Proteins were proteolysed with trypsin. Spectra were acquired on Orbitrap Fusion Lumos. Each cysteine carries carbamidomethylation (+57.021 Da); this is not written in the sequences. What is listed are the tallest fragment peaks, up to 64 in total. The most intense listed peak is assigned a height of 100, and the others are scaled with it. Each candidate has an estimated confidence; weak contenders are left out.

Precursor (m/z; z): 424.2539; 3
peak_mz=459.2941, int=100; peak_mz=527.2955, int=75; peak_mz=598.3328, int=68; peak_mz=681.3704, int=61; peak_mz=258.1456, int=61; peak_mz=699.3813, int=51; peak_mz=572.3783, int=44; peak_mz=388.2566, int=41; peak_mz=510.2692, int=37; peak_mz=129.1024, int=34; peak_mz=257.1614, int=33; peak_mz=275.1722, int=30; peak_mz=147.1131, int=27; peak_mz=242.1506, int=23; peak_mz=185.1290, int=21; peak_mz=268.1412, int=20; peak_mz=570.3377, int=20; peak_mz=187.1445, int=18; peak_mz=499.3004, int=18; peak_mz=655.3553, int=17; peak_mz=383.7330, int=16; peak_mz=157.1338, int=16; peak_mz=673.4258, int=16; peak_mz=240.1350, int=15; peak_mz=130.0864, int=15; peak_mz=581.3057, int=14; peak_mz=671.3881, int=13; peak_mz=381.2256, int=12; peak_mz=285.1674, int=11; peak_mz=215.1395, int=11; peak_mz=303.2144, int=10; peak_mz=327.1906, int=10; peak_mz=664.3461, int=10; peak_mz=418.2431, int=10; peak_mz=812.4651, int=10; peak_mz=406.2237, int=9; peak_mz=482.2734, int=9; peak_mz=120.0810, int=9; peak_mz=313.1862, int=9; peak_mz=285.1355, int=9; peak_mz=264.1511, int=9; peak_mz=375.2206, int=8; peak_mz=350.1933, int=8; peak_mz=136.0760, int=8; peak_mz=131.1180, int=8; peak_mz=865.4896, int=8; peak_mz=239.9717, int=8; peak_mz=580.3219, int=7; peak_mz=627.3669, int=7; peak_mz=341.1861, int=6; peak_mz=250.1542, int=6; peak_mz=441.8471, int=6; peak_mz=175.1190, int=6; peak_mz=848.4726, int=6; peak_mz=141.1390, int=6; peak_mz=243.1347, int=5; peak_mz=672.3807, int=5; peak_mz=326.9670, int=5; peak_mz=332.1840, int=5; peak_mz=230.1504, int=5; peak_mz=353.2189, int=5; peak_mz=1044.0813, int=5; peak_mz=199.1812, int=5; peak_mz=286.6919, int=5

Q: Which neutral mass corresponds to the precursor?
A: 1269.740 Da, the result of (m/z minus 1.00728) times 3.

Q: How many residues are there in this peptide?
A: 11 residues in total.

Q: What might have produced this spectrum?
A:
- QRLEATLALQK	99%

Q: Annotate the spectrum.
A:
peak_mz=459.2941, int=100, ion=y4; peak_mz=527.2955, int=75, ion=b4; peak_mz=598.3328, int=68, ion=b5; peak_mz=681.3704, int=61, ion=b6-H2O; peak_mz=258.1456, int=61, ion=y2-NH3; peak_mz=699.3813, int=51, ion=b6; peak_mz=572.3783, int=44, ion=y5; peak_mz=388.2566, int=41, ion=y3; peak_mz=510.2692, int=37, ion=b4-NH3; peak_mz=129.1024, int=34, ion=y1-H2O; peak_mz=257.1614, int=33, ion=y2-H2O; peak_mz=275.1722, int=30, ion=y2; peak_mz=147.1131, int=27, ion=y1; peak_mz=242.1506, int=23, ion=internal LQ; peak_mz=185.1290, int=21, ion=internal LA; peak_mz=268.1412, int=20, ion=b2-NH3; peak_mz=570.3377, int=20, ion=a5; peak_mz=187.1445, int=18, ion=internal TL-CO; peak_mz=499.3004, int=18, ion=a4; peak_mz=655.3553, int=17, ion=unknown; peak_mz=383.7330, int=16, ion=unknown; peak_mz=157.1338, int=16, ion=internal LA-CO; peak_mz=673.4258, int=16, ion=y6; peak_mz=240.1350, int=15, ion=unknown; peak_mz=130.0864, int=15, ion=y1-NH3; peak_mz=581.3057, int=14, ion=b5-NH3; peak_mz=671.3881, int=13, ion=a6; peak_mz=381.2256, int=12, ion=b3-NH3; peak_mz=285.1674, int=11, ion=b2; peak_mz=215.1395, int=11, ion=internal TL; peak_mz=303.2144, int=10, ion=unknown; peak_mz=327.1906, int=10, ion=unknown; peak_mz=664.3461, int=10, ion=unknown; peak_mz=418.2431, int=10, ion=unknown; peak_mz=812.4651, int=10, ion=b7; peak_mz=406.2237, int=9, ion=unknown; peak_mz=482.2734, int=9, ion=unknown; peak_mz=120.0810, int=9, ion=unknown; peak_mz=313.1862, int=9, ion=internal ALQ; peak_mz=285.1355, int=9, ion=unknown; peak_mz=264.1511, int=9, ion=b4^2+; peak_mz=375.2206, int=8, ion=unknown; peak_mz=350.1933, int=8, ion=b6^2+; peak_mz=136.0760, int=8, ion=unknown; peak_mz=131.1180, int=8, ion=unknown; peak_mz=865.4896, int=8, ion=b8-H2O; peak_mz=239.9717, int=8, ion=unknown; peak_mz=580.3219, int=7, ion=b5-H2O; peak_mz=627.3669, int=7, ion=unknown; peak_mz=341.1861, int=6, ion=b6-H2O^2+; peak_mz=250.1542, int=6, ion=unknown; peak_mz=441.8471, int=6, ion=unknown; peak_mz=175.1190, int=6, ion=unknown; peak_mz=848.4726, int=6, ion=unknown; peak_mz=141.1390, int=6, ion=unknown; peak_mz=243.1347, int=5, ion=internal LE; peak_mz=672.3807, int=5, ion=unknown; peak_mz=326.9670, int=5, ion=unknown; peak_mz=332.1840, int=5, ion=unknown; peak_mz=230.1504, int=5, ion=y4^2+; peak_mz=353.2189, int=5, ion=unknown; peak_mz=1044.0813, int=5, ion=unknown; peak_mz=199.1812, int=5, ion=unknown; peak_mz=286.6919, int=5, ion=y5^2+

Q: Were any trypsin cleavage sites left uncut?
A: 1 skipped, after R2.